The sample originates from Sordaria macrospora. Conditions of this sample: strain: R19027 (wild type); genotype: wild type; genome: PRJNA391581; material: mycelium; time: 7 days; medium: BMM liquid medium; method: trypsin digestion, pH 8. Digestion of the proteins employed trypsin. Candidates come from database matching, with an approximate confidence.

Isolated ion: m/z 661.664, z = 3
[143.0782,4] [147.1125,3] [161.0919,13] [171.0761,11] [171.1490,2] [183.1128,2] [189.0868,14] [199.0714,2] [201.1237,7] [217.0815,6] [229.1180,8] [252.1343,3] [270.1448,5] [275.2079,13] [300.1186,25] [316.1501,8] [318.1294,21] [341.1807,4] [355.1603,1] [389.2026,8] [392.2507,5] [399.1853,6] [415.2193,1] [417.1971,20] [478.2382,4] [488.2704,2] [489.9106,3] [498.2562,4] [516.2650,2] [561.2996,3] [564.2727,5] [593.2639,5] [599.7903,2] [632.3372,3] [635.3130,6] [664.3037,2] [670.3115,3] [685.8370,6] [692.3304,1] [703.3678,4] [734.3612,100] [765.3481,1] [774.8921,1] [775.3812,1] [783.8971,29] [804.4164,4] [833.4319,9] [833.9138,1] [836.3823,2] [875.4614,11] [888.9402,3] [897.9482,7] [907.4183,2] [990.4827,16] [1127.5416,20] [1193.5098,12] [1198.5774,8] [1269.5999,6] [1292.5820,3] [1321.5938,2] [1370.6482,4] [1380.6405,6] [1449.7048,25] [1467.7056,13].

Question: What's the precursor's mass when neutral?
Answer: The expression (m/z − 1.00728) × 3 evaluates to 1981.970 Da.

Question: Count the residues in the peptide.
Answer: 20 residues in total.

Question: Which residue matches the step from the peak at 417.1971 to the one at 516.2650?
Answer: Between the peaks lies a gap of 99.0679, matching valine (V), for which the residue mass is 99.0684.

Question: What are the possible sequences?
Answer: TSEVVPTAAHDATAANGDKK
Conf.: 99%

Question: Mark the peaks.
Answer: y1 (147.1125) | a2 (161.0919) | b2-H2O (171.0761) | b2 (189.0868) | internal-SE-H2O (199.0714) | internal-EV-CO (201.1237) | internal-SE (217.0815) | internal-EV (229.1180) | internal-PTA-H2O (252.1343) | internal-PTA (270.1448) | y2 (275.2079) | b3-H2O (300.1186) | internal-SEV (316.1501) | b3 (318.1294) | internal-PTAA (341.1807) | a4 (389.2026) | b4-H2O (399.1853) | internal-SEVV (415.2193) | b4 (417.1971) | internal-PTAAH (478.2382) | a5 (488.2704) | b5-H2O (498.2562) | b5 (516.2650) | y5 (561.2996) | y11 2+ (564.2727) | internal-PTAAHD (593.2639) | y12 2+ (599.7903) | y6 (632.3372) | y13 2+ (635.3130) | y14 2+ (685.8370) | y7 (703.3678) | y15 2+ (734.3612) | y16-H2O 2+ (774.8921) | y16-NH3 2+ (775.3812) | y16 2+ (783.8971) | y8 (804.4164) | y17 2+ (833.4319) | y9 (875.4614) | y18-H2O 2+ (888.9402) | y18 2+ (897.9482) | y10 (990.4827) | y11 (1127.5416) | y12 (1198.5774) | y13 (1269.5999) | y14 (1370.6482) | y15-H2O (1449.7048) | y15 (1467.7056)

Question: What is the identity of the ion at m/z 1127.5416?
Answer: m/z 1127.5416 is identified as y11, representing the last 11 residues (HDATAANGDKK), charge 1+.

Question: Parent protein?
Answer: Mitochondrial intermembrane space import and assembly protein 40 (SMACR_05634, A0A8S8ZMG5), residues 301 to 320.

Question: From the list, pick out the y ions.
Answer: y1, y2, y5, y6, y7, y8, y9, y10, y11, y12, y13, y14, y15, y16, y17 and y18.